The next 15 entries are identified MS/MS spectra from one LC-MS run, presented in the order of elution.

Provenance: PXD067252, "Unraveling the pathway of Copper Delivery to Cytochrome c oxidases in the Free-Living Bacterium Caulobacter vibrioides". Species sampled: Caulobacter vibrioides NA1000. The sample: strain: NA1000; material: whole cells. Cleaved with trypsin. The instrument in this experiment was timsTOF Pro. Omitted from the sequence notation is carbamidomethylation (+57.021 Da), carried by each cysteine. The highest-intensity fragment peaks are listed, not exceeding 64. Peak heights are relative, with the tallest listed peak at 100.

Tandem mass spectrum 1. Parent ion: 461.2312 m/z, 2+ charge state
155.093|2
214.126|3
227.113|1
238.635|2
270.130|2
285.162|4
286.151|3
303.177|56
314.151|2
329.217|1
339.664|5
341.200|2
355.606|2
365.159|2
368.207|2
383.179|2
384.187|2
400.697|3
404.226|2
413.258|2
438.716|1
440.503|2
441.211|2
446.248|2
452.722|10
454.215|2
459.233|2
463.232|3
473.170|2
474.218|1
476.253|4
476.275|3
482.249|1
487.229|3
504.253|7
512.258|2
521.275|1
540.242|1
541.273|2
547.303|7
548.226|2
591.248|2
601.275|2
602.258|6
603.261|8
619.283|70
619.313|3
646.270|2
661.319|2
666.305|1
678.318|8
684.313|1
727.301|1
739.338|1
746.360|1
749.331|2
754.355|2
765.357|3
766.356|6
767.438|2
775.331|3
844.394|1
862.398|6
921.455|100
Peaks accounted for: [(303.18, "y2"), (678.32, "y5"), (339.66, "y5++"), (765.36, "y6"), (383.18, "y6++"), (504.25, "b4"), (619.28, "b5"), (286.15, "y2-NH3"), (227.11, "b2-NH3"), (487.23, "b4-NH3"), (601.28, "b5-H2O"), (602.26, "b5-NH3"), (452.72, "precursor-NH3++"), (921.46, "precursor")]
Candidate sequences:
1. RSPYDQR, very strong
PTMs: none; Protein match: 5-methyltetrahydropteroyltriglutamate--homocysteine methyltransferase (metE, Q9AAW1); Position in protein: 431-437

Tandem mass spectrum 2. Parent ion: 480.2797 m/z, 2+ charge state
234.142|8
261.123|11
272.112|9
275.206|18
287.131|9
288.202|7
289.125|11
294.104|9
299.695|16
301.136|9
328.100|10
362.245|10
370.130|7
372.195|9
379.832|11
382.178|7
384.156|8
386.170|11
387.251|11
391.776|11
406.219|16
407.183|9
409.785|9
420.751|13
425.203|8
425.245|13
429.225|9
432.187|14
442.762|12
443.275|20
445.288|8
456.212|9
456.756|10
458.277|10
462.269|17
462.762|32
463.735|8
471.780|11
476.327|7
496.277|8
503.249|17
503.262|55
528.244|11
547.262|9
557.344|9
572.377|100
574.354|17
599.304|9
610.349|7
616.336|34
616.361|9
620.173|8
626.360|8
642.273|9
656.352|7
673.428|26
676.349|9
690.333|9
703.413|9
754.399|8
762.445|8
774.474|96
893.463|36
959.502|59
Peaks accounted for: [(275.21, "y2"), (362.25, "y3"), (572.38, "y5"), (673.43, "y6"), (774.47, "y7"), (287.13, "b3"), (442.76, "y8-H2O++")]
Candidate sequences:
1. GQTTPISKK, very strong
PTMs: none; Protein match: TonB-dependent outer membrane receptor (CCNA_01155, A0A0H3C8S1); Position in protein: 485-493

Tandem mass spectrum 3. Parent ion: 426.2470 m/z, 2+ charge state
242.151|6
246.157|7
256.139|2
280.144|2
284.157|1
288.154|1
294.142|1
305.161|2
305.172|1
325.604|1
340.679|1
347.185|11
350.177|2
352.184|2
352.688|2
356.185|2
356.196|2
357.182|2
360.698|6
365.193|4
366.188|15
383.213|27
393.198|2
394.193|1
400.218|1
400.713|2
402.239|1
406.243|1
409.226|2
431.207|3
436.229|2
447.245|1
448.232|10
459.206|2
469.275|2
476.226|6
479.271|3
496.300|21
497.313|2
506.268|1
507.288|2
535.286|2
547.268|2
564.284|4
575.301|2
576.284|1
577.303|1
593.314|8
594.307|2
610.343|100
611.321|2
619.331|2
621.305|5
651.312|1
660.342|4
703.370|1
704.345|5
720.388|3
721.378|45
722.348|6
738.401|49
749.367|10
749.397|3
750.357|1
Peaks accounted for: [(246.16, "y2"), (383.21, "y3"), (496.30, "y4"), (610.34, "y5"), (738.40, "y6"), (242.15, "b2"), (356.20, "b3"), (469.28, "b4"), (366.19, "y3-NH3"), (479.27, "y4-NH3"), (593.31, "y5-NH3"), (721.38, "y6-NH3"), (660.34, "b6-NH3"), (365.19, "NLH internal"), (436.23, "NLHA internal")]
Candidate sequences:
1. IQNLHAR, very strong
PTMs: none; Protein match: ATP-dependent transporter SufC (sufC, A0A0H3C8K7); Position in protein: 4-10

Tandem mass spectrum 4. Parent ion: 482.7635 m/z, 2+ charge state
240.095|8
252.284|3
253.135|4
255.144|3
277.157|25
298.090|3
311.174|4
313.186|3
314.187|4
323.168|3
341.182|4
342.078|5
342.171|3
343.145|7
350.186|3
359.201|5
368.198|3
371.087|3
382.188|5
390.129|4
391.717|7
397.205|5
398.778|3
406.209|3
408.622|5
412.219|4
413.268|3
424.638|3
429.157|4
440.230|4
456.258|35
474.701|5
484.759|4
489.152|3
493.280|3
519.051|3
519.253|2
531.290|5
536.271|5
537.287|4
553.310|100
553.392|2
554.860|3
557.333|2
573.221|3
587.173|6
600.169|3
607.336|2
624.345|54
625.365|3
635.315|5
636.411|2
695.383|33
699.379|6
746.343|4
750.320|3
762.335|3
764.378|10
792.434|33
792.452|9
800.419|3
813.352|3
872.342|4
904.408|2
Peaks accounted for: [(359.20, "y3"), (456.26, "y4"), (553.31, "y5"), (277.16, "y5++"), (624.35, "y6"), (695.38, "y7"), (792.43, "y8"), (341.18, "b4"), (412.22, "b5"), (342.17, "y3-NH3"), (323.17, "b4-H2O"), (313.19, "a4"), (531.29, "PAAPPP internal")]
Candidate sequences:
1. ATPAAPPPSR, very strong
PTMs: none; Protein match: Polar localization protein TipN (tipN, A0A0H3C899); Position in protein: 674-683

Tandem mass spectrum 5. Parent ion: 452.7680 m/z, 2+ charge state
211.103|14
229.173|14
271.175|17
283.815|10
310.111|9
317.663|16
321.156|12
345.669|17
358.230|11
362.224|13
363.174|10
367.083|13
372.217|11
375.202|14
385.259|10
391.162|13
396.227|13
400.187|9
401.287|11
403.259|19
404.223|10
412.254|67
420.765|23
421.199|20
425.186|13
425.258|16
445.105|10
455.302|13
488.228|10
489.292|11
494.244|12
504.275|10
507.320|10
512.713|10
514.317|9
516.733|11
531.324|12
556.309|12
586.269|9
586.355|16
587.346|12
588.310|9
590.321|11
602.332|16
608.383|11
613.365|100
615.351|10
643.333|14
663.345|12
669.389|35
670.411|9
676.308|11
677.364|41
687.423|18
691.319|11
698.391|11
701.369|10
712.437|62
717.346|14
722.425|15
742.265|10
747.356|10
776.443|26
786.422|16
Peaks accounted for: [(401.29, "y3"), (677.36, "y5"), (776.44, "y6"), (375.20, "b3"), (271.18, "y2-NH3"), (613.37, "y5-CH4SO"), (712.44, "y6-CH4SO")]
Candidate sequences:
1. KVM(ox)EILR, strong
PTMs: oxidation on M3; Protein match: Phosphonates import ATP-binding protein PhnC (phnC, Q9AB70); Position in protein: 191-197

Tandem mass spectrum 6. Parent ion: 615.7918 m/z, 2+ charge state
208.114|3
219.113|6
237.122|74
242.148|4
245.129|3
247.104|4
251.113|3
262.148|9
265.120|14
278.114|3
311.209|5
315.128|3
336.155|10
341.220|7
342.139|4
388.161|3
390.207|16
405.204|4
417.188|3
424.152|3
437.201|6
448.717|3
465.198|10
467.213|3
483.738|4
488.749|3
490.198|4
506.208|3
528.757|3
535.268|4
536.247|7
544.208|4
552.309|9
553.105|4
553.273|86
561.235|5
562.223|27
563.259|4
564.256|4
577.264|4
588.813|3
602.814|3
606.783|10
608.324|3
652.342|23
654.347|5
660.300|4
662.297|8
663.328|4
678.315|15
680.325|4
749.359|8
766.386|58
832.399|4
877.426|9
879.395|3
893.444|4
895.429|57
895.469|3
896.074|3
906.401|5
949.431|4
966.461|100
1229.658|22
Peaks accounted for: [(262.15, "y2"), (390.21, "y3"), (553.27, "y4"), (652.34, "y5"), (766.39, "y6"), (895.43, "y7"), (966.46, "y8"), (483.74, "y8++"), (265.12, "b2"), (336.16, "b3"), (465.20, "b4"), (678.32, "b6"), (245.13, "y2-NH3"), (535.27, "y4-H2O"), (536.25, "y4-NH3"), (749.36, "y6-NH3"), (877.43, "y7-H2O"), (949.43, "y8-NH3"), (247.10, "b2-H2O"), (561.24, "b5-H2O"), (562.22, "b5-NH3"), (660.30, "b6-H2O"), (237.12, "a2"), (437.20, "a4"), (606.78, "precursor-H2O++"), (315.13, "AEN internal")]
Candidate sequences:
1. TYAENVYQSR, very strong
PTMs: none; Protein match: Organic solvent resistance transport system Ttg2D protein (CCNA_03807, A0A0H3CD94); Position in protein: 115-124

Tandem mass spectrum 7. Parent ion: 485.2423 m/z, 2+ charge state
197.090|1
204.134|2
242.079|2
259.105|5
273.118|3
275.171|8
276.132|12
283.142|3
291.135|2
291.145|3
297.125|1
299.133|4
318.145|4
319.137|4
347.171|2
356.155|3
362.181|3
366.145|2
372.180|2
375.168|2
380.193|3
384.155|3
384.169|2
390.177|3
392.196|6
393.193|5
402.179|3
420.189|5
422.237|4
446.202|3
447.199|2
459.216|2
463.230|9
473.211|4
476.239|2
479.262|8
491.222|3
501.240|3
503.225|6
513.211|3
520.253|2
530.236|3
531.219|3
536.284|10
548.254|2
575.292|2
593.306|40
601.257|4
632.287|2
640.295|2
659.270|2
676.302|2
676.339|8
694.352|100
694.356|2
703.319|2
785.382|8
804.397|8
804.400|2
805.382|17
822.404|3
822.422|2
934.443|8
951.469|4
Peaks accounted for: [(204.13, "y2"), (275.17, "y3"), (422.24, "y4"), (479.26, "y5"), (536.28, "y6"), (593.31, "y7"), (694.35, "y8"), (822.40, "y9"), (276.13, "b2"), (491.22, "b5"), (548.25, "b6"), (676.34, "y8-H2O"), (804.40, "y9-H2O"), (805.38, "y9-NH3"), (259.11, "b2-NH3"), (473.21, "b5-H2O"), (530.24, "b6-H2O"), (531.22, "b6-NH3"), (463.23, "a5"), (520.25, "a6"), (476.24, "precursor-H2O++"), (273.12, "TGGG internal"), (319.14, "GGGF internal")]
Candidate sequences:
1. FQTGGGFAGK, very strong
PTMs: none; Protein match: OAR protein (CCNA_00974, A0A0H3C6X0); Position in protein: 541-550

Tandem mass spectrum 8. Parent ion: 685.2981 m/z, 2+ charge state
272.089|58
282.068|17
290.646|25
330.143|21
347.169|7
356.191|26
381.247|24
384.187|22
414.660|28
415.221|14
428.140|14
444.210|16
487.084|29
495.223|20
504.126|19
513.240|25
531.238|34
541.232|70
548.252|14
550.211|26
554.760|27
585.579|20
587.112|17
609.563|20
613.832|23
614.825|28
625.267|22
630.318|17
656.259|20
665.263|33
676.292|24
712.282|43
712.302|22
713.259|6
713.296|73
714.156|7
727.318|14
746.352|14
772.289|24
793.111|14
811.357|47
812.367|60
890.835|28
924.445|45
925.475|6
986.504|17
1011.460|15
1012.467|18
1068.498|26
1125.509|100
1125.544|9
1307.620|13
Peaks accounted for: [(347.17, "y3"), (625.27, "y5"), (712.28, "y6"), (811.36, "y7"), (924.45, "y8"), (1011.46, "y9"), (1068.50, "y10"), (1125.51, "y11"), (330.14, "y3-NH3"), (554.76, "y11-NH3++"), (428.14, "b5-H2O"), (541.23, "b6-H2O"), (727.32, "b8-H2O"), (676.29, "precursor-H2O++"), (1012.47, "y9 13C")]
Candidate sequences:
1. DEGGSIVSYDGDR, very strong
PTMs: none; Protein match: Guanylate cyclase (CCNA_02786, A0A0H3CBG6); Position in protein: 84-96

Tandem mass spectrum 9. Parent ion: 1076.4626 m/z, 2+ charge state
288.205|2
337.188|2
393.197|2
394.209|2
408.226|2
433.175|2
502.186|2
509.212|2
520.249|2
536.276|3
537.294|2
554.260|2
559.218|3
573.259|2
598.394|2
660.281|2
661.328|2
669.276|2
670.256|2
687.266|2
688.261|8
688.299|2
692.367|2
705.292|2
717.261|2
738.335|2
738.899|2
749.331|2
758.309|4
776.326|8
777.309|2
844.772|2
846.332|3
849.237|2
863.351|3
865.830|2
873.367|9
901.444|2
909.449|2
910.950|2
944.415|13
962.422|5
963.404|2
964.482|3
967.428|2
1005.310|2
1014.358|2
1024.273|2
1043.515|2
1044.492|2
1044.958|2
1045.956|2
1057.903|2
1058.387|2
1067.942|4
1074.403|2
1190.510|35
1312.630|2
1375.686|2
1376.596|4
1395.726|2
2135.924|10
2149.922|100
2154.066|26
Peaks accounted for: [(393.20, "y3"), (1190.51, "y10"), (1376.60, "y12"), (967.43, "y18++"), (705.29, "b7"), (776.33, "b8"), (863.35, "b9"), (962.42, "b10"), (502.19, "b5-H2O"), (687.27, "b7-H2O"), (688.26, "b7-NH3"), (758.31, "b8-H2O"), (846.33, "b9-NH3"), (944.42, "b10-H2O"), (1067.94, "precursor-NH3++")]
Candidate sequences:
1. FAGDENAASVPDQNDLDAM(ox)R, strong
PTMs: oxidation on M19; Protein match: Metalloprotease MmpA (mmpA, Q9A710); Position in protein: 72-91

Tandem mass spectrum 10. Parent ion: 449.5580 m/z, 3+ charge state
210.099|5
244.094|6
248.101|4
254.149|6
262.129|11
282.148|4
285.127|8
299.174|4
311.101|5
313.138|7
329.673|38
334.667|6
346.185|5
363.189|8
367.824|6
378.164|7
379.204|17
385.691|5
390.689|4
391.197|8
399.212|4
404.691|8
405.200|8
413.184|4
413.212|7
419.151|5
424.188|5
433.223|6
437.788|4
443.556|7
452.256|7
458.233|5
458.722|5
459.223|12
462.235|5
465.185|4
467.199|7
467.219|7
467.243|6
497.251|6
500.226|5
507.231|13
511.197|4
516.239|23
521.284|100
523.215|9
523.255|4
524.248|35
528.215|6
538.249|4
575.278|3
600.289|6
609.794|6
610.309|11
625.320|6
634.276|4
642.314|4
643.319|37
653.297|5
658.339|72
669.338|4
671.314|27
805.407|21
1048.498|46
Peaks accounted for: [(379.20, "y3"), (521.28, "y5"), (658.34, "y6"), (329.67, "y6++"), (805.41, "y7"), (467.24, "y8++"), (1048.50, "y9"), (609.79, "y11++"), (299.17, "b3"), (433.22, "y4-NH3"), (458.72, "y8-NH3++"), (516.24, "y9-NH3++"), (282.15, "b3-NH3"), (524.25, "b5-H2O"), (671.31, "b6-H2O"), (404.69, "b7-H2O++"), (443.56, "precursor-H2O+++"), (244.09, "DQ internal"), (528.22, "DQFH internal")]
Candidate sequences:
1. QAVDQFHAAFGR, very strong
PTMs: none; Protein match: S-adenosylmethionine-dependent methyltransferase (CCNA_00065, A0A0H3C5V4); Position in protein: 225-236

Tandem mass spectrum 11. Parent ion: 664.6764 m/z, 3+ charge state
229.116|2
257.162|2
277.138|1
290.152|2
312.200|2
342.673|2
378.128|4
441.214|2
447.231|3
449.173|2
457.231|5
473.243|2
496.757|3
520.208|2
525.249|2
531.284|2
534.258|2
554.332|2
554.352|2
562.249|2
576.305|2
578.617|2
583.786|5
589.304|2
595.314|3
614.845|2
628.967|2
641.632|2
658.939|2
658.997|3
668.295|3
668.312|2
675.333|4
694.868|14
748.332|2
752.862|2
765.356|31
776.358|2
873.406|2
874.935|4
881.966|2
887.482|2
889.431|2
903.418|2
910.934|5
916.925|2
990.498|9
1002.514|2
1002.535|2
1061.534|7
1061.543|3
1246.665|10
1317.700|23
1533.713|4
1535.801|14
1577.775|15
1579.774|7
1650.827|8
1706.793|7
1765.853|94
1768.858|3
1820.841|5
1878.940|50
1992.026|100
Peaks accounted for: [(668.30, "y6"), (765.36, "y7"), (447.23, "y8++"), (990.50, "y9"), (1061.53, "y10"), (595.31, "y11++"), (1246.67, "y12"), (1317.70, "y13"), (694.87, "y14++"), (1535.80, "y15"), (1650.83, "y16"), (1765.85, "y17"), (1878.94, "y18"), (457.23, "b4"), (675.33, "b6"), (1002.54, "b10"), (748.33, "y7-NH3"), (659.00, "precursor-NH3+++"), (1992.03, "precursor"), (257.16, "AGK internal"), (290.15, "FAA internal"), (378.13, "DDF internal")]
Candidate sequences:
1. ILDDFAAGKAPKPGSYEGR, very strong
PTMs: none; Protein match: NADH-quinone oxidoreductase chain E (nuoE, A0A0H3C808); Position in protein: 165-183

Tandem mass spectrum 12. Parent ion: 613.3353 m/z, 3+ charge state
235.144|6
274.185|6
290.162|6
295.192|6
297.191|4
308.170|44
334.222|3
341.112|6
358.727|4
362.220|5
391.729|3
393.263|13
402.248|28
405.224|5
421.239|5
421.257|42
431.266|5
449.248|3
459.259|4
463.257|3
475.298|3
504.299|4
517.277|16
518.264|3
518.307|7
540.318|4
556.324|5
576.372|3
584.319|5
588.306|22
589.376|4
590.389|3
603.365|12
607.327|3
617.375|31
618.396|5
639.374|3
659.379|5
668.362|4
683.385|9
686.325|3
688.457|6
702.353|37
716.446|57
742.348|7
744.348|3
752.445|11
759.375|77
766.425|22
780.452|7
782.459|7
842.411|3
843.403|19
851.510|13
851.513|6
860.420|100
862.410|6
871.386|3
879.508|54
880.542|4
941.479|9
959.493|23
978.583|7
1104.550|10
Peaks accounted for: [(274.19, "y2"), (402.25, "y3"), (517.28, "y4"), (588.31, "y5"), (702.35, "y6"), (759.38, "y7"), (860.42, "y8"), (959.49, "y9"), (308.17, "b3"), (421.26, "b4"), (518.31, "b5"), (617.38, "b6"), (716.45, "b7"), (358.73, "b7++"), (879.51, "b8"), (978.58, "b9"), (540.32, "b10++"), (742.35, "y7-NH3"), (842.41, "y8-H2O"), (843.40, "y8-NH3"), (941.48, "y9-H2O"), (1104.55, "y10-H2O"), (290.16, "b3-H2O"), (393.26, "a4"), (851.51, "a8"), (607.33, "precursor-H2O+++"), (405.22, "GHIP internal"), (459.26, "PVVY internal"), (463.26, "VYVT internal"), (659.38, "PVVYVT internal")]
Candidate sequences:
1. LGHIPVVYVTGNADQVR, very strong
PTMs: none; Protein match: Two-component receiver domain protein (CCNA_02659, A0A0H3C9M1); Position in protein: 78-94

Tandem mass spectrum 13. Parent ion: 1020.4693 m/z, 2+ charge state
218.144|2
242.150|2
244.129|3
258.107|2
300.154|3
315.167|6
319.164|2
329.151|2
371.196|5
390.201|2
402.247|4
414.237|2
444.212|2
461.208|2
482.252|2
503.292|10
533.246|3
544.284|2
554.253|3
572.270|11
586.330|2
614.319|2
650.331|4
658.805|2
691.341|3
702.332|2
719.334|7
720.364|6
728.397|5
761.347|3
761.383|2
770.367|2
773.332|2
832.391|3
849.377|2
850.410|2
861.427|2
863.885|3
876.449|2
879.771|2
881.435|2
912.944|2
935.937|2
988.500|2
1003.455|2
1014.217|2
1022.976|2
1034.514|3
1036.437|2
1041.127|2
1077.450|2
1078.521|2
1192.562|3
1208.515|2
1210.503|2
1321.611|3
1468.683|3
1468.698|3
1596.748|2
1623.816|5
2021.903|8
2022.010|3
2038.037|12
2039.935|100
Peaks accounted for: [(402.25, "y3"), (503.29, "y4"), (650.33, "y5"), (850.41, "y7"), (1078.52, "y9"), (1192.56, "y10"), (1321.61, "y11"), (1468.68, "y12"), (770.37, "y13++"), (1596.75, "y14"), (244.13, "b3"), (315.17, "b4"), (444.21, "b5"), (572.27, "b7"), (719.33, "b8"), (1077.45, "b11"), (586.33, "y5-CH4SO"), (832.39, "y7-H2O"), (761.35, "y13-H2O++"), (554.25, "b7-H2O"), (691.34, "a8"), (2039.94, "precursor"), (258.11, "AEG internal"), (300.15, "VAE internal"), (461.21, "LEAM(ox) internal")]
Candidate sequences:
1. SGVAEGAFENDLEAM(ox)TQVR, very strong
PTMs: oxidation on M15; Protein match: Propionyl-CoA carboxylase beta chain (CCNA_02054, A0A0H3CB02); Position in protein: 221-239

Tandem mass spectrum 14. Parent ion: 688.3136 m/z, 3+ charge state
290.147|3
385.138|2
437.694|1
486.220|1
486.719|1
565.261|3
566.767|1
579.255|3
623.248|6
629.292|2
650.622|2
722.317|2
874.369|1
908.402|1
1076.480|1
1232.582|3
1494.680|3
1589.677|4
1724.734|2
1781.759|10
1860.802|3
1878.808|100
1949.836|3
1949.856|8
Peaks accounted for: [(290.15, "y2"), (623.25, "y5"), (722.32, "y6"), (908.40, "y7"), (1076.48, "y9"), (1232.58, "y10"), (1494.68, "y12"), (1724.73, "y14"), (1781.76, "y15"), (1878.81, "y16"), (1949.84, "y17"), (650.62, "y17+++"), (1860.80, "y16-H2O"), (385.14, "PGDD internal")]
Candidate sequences:
1. IAPGDDFDRAPWVSMDDR, very strong
PTMs: none; Protein match: LacI-family transcriptional regulator (CCNA_02132, A0A0H3C9V7); Position in protein: 148-165

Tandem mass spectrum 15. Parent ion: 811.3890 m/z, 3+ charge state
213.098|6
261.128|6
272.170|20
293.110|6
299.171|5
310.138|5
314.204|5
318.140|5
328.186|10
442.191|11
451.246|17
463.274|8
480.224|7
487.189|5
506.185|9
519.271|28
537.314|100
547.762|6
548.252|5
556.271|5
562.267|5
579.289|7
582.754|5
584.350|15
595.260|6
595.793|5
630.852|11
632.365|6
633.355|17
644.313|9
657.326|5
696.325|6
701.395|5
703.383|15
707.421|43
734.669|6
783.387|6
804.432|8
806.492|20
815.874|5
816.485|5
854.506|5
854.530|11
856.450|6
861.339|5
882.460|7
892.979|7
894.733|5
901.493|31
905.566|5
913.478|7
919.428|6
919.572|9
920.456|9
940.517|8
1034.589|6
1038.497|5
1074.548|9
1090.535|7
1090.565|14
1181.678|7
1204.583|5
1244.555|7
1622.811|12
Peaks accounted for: [(519.27, "y5"), (632.37, "y6"), (703.38, "y7"), (804.43, "y8"), (901.49, "y9"), (451.25, "y9++"), (1204.58, "y12"), (940.52, "y10-H2O"), (919.43, "y18-NH3++"), (1038.50, "b9-H2O")]
Candidate sequences:
1. LTAEYYEVSTAMDGPTALAMAAR, strong
PTMs: none; Protein match: Response regulator PleD (pleD, B8GZM2); Position in protein: 22-44